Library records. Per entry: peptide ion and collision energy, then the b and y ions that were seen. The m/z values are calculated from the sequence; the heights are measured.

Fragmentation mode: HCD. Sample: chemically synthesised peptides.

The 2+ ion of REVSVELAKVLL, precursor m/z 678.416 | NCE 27
245.186 4 y2
344.254 2 y3
407.227 3 b7++
442.745 3 b8++
472.349 4 y4
506.793 8 b9++
543.386 1 y5
556.327 100 b10++
571.320 4 b5
612.869 56 b11++
700.362 9 b6
813.446 13 b7
884.484 37 b8
1012.579 13 b9
1111.647 2 b10

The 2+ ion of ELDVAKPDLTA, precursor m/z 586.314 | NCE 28
191.103 87 y2
243.134 39 b2
304.187 3 y3
358.161 40 b3
407.737 2 y8++
457.229 9 b4
491.266 3 b9++
516.266 51 y5
528.266 9 b5
541.790 3 b10++
644.361 41 y6
656.361 2 b6
715.398 100 y7
814.467 30 y8
868.441 5 b8
929.494 97 y9
981.525 26 b9
1042.578 2 y10
1082.573 2 b10

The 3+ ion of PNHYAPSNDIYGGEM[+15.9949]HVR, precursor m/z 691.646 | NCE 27
175.119 6 y1
274.187 6 y2
349.162 13 b3
372.677 6 y6++
401.187 19 y7++
411.246 3 y3
482.719 45 y8++
498.712 100 b9++
512.225 6 b4
539.261 13 y9++
555.254 19 b10++
583.262 23 b5
680.315 3 b6
744.346 19 y6
745.838 35 y13++
781.357 23 y14++
801.367 68 y7
862.888 19 y15++
931.418 13 y16++
964.431 81 y8
996.417 68 b9
1109.501 19 b10

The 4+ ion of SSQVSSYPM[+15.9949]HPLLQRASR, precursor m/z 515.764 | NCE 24
175.071 12 b2
303.130 15 b3
402.198 13 b4
441.243 41 y11+++
470.788 12 y8++
489.230 2 b5
495.598 16 y12+++
524.609 17 y13+++
539.317 5 y9++
553.619 100 y14+++
586.642 55 y15+++
612.835 3 y10++
661.362 49 y11++
742.893 5 y12++
786.409 12 y13++
829.925 14 y14++

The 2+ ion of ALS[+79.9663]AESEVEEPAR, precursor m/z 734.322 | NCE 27
175.119 23 y1
185.128 39 b2
343.209 100 y3
472.251 60 y4
601.294 86 y5
642.261 31 y11++
700.362 45 y6
829.405 22 y7
996.392 51 b9
1125.435 13 b10
1283.515 25 y11

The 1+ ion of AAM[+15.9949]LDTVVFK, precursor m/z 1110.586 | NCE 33
143.081 5 b2
147.113 19 y1
290.117 100 b3
294.181 67 y2
393.250 88 y3
403.201 37 b4
492.318 64 y4
518.228 79 b5
593.366 95 y5
619.276 96 b6
708.393 35 y6
718.344 73 b7
817.412 32 b8
821.477 18 y7
964.481 6 b9
968.512 6 y8

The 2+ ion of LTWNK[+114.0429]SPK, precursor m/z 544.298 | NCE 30
147.113 4 y1
215.139 27 b2
244.166 17 y2
331.198 18 y3
437.233 30 y6++
487.756 26 y7++
515.261 2 b4
573.336 18 y4
687.378 52 y5
757.399 3 b5
844.431 3 b6
873.458 100 y6
974.505 35 y7

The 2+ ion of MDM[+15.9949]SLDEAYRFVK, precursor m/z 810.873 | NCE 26
147.113 40 y1
246.181 10 y2
247.075 10 b2
394.110 20 b3
481.142 10 b4
549.351 20 y4
614.752 40 b10++
687.840 100 y11++
709.253 20 b6
712.414 20 y5
745.353 40 y12++
783.451 30 y6
912.494 50 y7
1027.521 80 y8
1140.605 30 y9
1227.637 30 y10
1474.634 20 b12

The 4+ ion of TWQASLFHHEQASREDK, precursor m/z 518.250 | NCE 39
147.113 100 y1
183.099 4 y4+++
262.140 11 y2
288.134 44 b2
353.180 4 y6++
391.182 2 y3
412.862 4 y10+++
413.196 3 b10+++
461.885 5 y11+++
481.731 5 y8++
499.580 4 y12+++
528.590 7 y13+++
547.283 7 y4
550.260 61 y9++
552.269 6 y14+++
618.789 54 y10++
619.291 34 b10++
634.315 17 y5
683.320 4 b11++
692.324 33 y11++
705.353 32 y6
748.866 8 y12++
792.382 24 y13++
827.900 7 y14++
833.411 34 y7
962.454 47 y8
1099.513 36 y9
1236.572 6 y10

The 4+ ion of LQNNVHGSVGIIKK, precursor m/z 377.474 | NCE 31
147.113 69 y1
194.650 12 y3++
242.150 28 b2
251.192 10 y4++
275.208 86 y2
279.702 22 y5++
313.531 2 y9+++
329.237 5 y6++
382.196 6 b7++
388.292 92 y3
401.263 10 y8++
425.712 8 b8++
469.793 62 y9++
470.236 5 b4
501.376 18 y4
503.757 2 b10++
519.327 10 y10++
558.397 100 y5
569.304 5 b5
576.348 14 y11++
616.841 2 b12++
633.370 6 y12++
657.466 11 y6
744.498 7 y7
801.519 30 y8
850.417 5 b8
938.578 9 y9
1006.506 9 b10

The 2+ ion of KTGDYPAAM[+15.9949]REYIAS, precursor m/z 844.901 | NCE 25
177.087 3 y2
230.150 12 b2
287.171 3 b3
290.171 2 y3
402.198 69 b4
562.774 4 y10++
565.262 43 b5
618.788 8 b11++
644.306 5 y11++
662.314 2 b6
700.319 28 b12++
733.352 7 b7
738.378 5 y6
756.861 87 b13++
780.854 10 y14++
792.380 100 b14++
804.389 20 b8
885.413 6 y7
951.424 2 b9
956.451 7 y8
1027.488 5 y9
1107.525 2 b10
1124.541 57 y10
1287.604 28 y11
1459.652 5 y13
1560.700 3 y14

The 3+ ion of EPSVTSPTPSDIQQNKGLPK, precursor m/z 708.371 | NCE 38
147.113 13 y1
227.103 5 b2
244.166 100 y2
314.135 4 b3
357.250 2 y3
413.203 10 b4
414.271 17 y4
513.309 2 y9++
542.366 8 y5
570.822 7 y10++
614.338 6 y11++
656.409 12 y6
662.865 63 y12++
713.388 9 y13++
761.915 11 y14++
784.468 12 y7
805.431 6 y15++
912.526 18 y8
1025.610 11 y9
1140.637 5 y10
1227.669 9 y11
1324.722 30 y12
1425.770 4 y13